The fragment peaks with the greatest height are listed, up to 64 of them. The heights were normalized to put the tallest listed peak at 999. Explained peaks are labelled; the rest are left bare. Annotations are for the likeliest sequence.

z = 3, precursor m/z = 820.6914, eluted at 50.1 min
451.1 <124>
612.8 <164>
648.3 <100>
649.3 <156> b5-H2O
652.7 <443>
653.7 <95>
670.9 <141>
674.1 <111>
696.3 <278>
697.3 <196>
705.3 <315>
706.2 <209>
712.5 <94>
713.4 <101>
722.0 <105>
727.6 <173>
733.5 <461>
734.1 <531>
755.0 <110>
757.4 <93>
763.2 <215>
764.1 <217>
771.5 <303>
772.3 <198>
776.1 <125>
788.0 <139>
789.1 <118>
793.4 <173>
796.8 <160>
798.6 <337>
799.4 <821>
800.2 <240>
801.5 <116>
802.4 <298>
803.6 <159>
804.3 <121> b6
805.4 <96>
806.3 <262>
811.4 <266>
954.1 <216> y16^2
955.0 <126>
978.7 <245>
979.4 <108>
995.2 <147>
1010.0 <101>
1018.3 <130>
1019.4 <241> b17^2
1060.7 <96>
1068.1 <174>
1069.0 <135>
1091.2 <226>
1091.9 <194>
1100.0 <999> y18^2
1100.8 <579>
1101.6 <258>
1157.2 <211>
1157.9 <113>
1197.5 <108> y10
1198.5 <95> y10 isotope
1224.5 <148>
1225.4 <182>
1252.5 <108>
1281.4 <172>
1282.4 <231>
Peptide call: FIYENHPDVFSDSSM(+15.99)DHFQK picked at isotope +1
Reliability: unlikely
Observed mass: 2459.052 Da (M+1 peak)

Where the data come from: Peptides were generated by digestion with trypsin. Precursors were fragmented using CID. Fragment masses are of low resolution, good to about 0.5 m/z.